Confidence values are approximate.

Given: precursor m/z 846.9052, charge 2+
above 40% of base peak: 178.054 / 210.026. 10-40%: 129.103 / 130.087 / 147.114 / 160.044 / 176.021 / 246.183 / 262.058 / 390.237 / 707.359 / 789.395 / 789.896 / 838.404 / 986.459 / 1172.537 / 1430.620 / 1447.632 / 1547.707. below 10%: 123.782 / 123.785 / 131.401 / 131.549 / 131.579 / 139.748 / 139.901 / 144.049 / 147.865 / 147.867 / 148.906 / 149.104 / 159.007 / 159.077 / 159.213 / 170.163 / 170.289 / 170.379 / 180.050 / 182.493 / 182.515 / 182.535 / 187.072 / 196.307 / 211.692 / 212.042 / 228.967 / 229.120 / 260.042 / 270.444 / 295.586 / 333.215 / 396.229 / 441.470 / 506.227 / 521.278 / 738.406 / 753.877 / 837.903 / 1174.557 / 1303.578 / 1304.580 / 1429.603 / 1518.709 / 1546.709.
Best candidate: DATNEALRDWMGSVK (very strong, 99%)
PTMs: none
Elemental formula: C71H113N21O25S
Theoretical neutral mass: 1691.7937 Da
Cleavages seen: 8 of 14
From protein: Tryptophan synthase beta chain (trpB, Q1PX47)
Residues: 189-203
Species: Kuenenia stuttgartiensis
Neutral mass: 1691.796 Da
Annotated peaks: 147.114 (y1), 246.183 (y2), 333.215 (y3), 390.237 (y4), 521.278 (y5), 707.359 (y6), 753.877 (y13++), 789.395 (y14++), 187.072 (b2), 986.459 (b9), 1172.537 (b10), 1303.578 (b11), 1447.632 (b13), 1546.709 (b14), 129.103 (y1-H2O), 130.087 (y1-NH3), 1430.620 (b13-NH3), 159.077 (a2), 1518.709 (a14), 837.903 (p-H2O++), 789.896 (y14++ isotope), 1304.580 (b11 isotope), 1547.707 (b14 isotope)

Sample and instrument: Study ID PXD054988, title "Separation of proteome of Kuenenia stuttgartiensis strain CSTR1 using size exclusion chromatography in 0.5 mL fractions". Organism of origin: Candidatus Kuenenia stuttgartensis. Cell extract of the anammox bacterium Kuenenia stuttgartiensis strain CSTR1 was separated by size exclusion chromatography into 0.5 mL fractions. Each fraction and the crude extract were analysed by shotgun proteomics to map protein elution profiles. Recorded for this sample: run type: fraction series; strain: CSTR1; material: cell extract; extract: size exclusion fraction F17 (0.5 mL); fraction: F17. Digestion protease: trypsin. The fragmentation method was HCD, and the measurements were made on Orbitrap Fusion.